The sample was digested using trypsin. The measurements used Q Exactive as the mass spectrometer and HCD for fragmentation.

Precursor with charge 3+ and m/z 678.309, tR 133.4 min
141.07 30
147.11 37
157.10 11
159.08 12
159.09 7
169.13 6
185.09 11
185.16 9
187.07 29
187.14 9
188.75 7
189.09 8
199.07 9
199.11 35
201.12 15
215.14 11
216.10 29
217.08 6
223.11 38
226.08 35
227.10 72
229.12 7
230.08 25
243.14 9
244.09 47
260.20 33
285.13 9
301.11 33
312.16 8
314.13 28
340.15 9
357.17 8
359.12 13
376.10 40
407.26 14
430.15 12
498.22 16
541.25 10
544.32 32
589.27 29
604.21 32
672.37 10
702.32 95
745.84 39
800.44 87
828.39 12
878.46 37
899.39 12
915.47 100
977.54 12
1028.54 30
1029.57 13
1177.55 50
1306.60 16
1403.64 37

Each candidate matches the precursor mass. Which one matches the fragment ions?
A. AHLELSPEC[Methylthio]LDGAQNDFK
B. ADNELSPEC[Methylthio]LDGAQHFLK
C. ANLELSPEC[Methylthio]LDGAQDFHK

B - ADNELSPEC[Methylthio]LDGAQHFLK.

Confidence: 99%
Identified fragments:
* 915.47 = y8
* 702.32 = y12^2
* 800.44 = y7
* 227.10 = int(PE)
* 1177.55 = y10
* 244.09 = int(NE)
* 376.10 = int(PEC[Methylthio])
* 745.84 = y13^2
* 147.11 = y1
* 1403.64 = y12
* 226.08 = int(NE-H2O)
* 199.11 = int(PE-CO)
* 260.20 = y2
* 301.11 = b3
* 604.21 = int(PEC[Methylthio]LD)
* 544.32 = y4
* 1028.54 = y9
* 216.10 = int(NE-CO)
* 589.27 = y10^2
* 187.07 = b2
* 314.13 = int(SPE)
* 230.08 = int(DN)
* 1306.60 = y11
* 201.12 = int(LS)
* 407.26 = y3
* 359.12 = int(DNE)
* 159.08 = a2
* 430.15 = b4
* 157.10 = int(SP-CO)
* 185.09 = int(SP)
* 285.13 = int(HF)
* 357.17 = int(NEL)
* 229.12 = int(LD)